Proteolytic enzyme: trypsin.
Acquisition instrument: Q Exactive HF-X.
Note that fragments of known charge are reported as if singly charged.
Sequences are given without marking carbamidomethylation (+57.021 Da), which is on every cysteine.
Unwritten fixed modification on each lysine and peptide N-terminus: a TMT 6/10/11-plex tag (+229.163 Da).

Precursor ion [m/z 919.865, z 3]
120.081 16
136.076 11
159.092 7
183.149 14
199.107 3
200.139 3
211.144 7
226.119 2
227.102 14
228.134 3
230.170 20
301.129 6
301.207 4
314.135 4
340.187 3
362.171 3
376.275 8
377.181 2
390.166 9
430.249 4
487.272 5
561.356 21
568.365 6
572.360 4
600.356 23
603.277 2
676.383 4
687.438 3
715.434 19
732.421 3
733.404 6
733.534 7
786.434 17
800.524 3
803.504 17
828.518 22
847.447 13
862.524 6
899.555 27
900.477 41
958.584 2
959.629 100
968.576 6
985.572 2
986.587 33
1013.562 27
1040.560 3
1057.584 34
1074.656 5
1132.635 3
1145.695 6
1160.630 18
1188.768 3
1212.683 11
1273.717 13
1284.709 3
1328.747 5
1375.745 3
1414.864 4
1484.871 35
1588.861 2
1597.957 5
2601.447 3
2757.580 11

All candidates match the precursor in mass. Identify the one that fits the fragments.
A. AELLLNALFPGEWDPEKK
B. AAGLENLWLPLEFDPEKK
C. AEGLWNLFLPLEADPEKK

AEGLWNLFLPLEADPEKK, labeled C. The b and y ion matches total 6 for A, 6 for B and 17 for C.

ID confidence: very high, 99%
Ion assignments: [(120.081, "imm. F"), (159.092, "imm. W"), (183.149, "internal-LP-CO"), (199.107, "internal-PE-CO"), (200.139, "internal-NL-CO"), (211.144, "internal-LP"), (227.102, "internal-PE"), (228.134, "internal-NL"), (230.170, "tag ion"), (301.129, "internal-WN"), (301.207, "b1"), (340.187, "internal-PLE"), (376.275, "y1"), (430.249, "b2"), (487.272, "b3"), (572.360, "a4"), (600.356, "b4"), (733.534, "y2"), (786.434, "b5"), (900.477, "b6"), (959.629, "y4"), (985.572, "a7"), (986.587, "y13++"), (1013.562, "b7"), (1074.656, "y5"), (1132.635, "a8"), (1145.695, "y6"), (1160.630, "b8"), (1273.717, "b9"), (1484.871, "y9"), (1597.957, "y10"), (2757.580, "p")]